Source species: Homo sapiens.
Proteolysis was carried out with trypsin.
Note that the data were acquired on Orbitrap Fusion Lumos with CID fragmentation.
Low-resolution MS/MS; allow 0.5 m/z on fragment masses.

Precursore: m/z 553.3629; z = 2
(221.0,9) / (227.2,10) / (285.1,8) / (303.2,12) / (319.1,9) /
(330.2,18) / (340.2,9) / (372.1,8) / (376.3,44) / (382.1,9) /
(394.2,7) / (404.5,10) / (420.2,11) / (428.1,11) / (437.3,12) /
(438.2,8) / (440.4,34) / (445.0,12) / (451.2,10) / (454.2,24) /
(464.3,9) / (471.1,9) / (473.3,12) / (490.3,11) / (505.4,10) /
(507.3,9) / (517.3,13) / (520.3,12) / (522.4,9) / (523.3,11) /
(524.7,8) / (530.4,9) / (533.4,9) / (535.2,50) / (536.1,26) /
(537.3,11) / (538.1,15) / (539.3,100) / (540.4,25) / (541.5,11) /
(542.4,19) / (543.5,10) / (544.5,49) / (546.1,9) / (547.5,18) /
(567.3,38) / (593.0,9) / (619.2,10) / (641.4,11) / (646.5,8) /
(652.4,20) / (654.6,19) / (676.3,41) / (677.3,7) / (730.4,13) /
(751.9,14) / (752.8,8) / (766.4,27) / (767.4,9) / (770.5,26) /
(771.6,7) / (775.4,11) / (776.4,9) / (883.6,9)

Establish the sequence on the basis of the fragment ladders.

The precursor ion (m/z 553.3629, charge 2+) has a neutral mass of 1104.711 Da.

y-ion series, C-terminus onward, starting at 19.018 (water plus a proton):
y1 376.3: +357.3 = K(+229.16)
y2 539.3: +163.0 = Y
y3 652.4: +113.1 = L/I
y4 766.4: +114.0 = N
Whole peptide (MH+) minus the last y ion: 339.3 = an unread stretch

b ions: N-terminus first, starting mass one proton (1.007):
b2 227.2: +226.2 = perhaps E + P, or L/I + L/I (order unknown)
b3 340.2: +113.0 = L/I
b4 454.2: +114.0 = N
b5 567.3: +113.1 = L/I
b6 730.4: +163.1 = Y
Gap from the last b ion to MH+ - H2O: 357.3 = K(+229.16)

Putting the steps together: {226.2}LNLYK[TMT6plex]. This is not a full sequence. Mass does not tell L from I, so L stands for either.

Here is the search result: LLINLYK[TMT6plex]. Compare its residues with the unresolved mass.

- LL: calculated 226.168, observed 226.2
Total: 1104.711 Da calculated, 1104.711 Da from the precursor.

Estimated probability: 0.95
Explained peaks:
* 227.2 = b2
* 340.2 = b3
* 376.3 = y1
* 437.3 = b4-17
* 440.4 = y5^2
* 454.2 = b4
* 539.3 = y2
* 540.4 = y2 iso1
* 544.5 = prec-18^2
* 567.3 = b5
* 652.4 = y3
* 730.4 = b6
* 766.4 = y4
* 767.4 = y4 iso1